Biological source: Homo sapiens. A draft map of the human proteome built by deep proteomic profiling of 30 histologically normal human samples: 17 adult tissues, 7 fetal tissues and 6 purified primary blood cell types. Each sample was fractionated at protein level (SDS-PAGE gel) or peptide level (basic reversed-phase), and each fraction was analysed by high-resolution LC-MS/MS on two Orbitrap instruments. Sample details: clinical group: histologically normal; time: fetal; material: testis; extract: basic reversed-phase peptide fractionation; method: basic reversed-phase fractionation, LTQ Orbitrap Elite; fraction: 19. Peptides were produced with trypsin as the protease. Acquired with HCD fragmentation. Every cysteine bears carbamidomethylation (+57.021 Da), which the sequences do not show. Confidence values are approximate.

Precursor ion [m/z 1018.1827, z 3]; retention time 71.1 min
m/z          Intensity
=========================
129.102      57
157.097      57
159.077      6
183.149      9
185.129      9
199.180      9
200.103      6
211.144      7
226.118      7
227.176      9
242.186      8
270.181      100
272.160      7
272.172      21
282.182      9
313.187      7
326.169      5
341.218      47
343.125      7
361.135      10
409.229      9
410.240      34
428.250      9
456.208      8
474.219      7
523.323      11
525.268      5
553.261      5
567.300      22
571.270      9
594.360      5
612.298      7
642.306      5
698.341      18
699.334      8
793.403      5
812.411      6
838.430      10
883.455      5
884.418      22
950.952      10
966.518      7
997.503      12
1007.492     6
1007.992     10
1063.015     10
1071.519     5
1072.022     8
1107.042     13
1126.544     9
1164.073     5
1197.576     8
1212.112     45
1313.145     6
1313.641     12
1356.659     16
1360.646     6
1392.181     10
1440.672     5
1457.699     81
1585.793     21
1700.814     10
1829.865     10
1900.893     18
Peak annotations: 272.17 y2 | 409.23 y3 | 567.30 y5 | 698.34 y6 | 884.42 y7 | 997.50 y8 | 1126.54 y9 | 1197.58 y10 | 1360.65 y11 | 1457.70 y12 | 1585.79 y13 | 793.40 y13++ | 1700.81 y14 | 1829.87 y15 | 1900.89 y16 | 950.95 y16++ | 1007.49 y17++ | 1071.52 y18++ | 1107.04 y19++ | 1212.11 y21++ | 1313.15 y23++ | 1356.66 y24++ | 1392.18 y25++ | 157.10 b1 | 270.18 b2 | 341.22 b3 | 428.25 b4 | 1440.67 y12-NH3 | 1063.02 y18-NH3++ | 410.24 b4-H2O | 612.30 b6-H2O | 838.43 b16-NH3++ | 1313.64 b24-H2O++ | 129.10 a1 | 242.19 a2 | 159.08 internal AS | 183.15 internal PL-CO | 185.13 internal LA | 200.10 internal AQ | 211.14 internal PL | 272.16 internal LAS | 282.18 internal PLA | 313.19 internal LAQ | 326.17 internal DPL | 361.14 internal ASSD | 523.32 internal PLAQI | 594.36 internal PLAQIA | 1007.99 y17++ isotope | 1072.02 y18++ isotope
Candidates:
#1 (carb)-LLASSDPLAQIAEDKPYAELWMGTHPR (prob. 0.99)
Mods: carbamylation on the N-terminus
Chemical formula: C136H210N36O42S
Cleavages seen: 22 of 26
Protein's organism: Homo sapiens
Residues the ladder does not order: S5-D6, P7-L8, G23-T24, P26-R27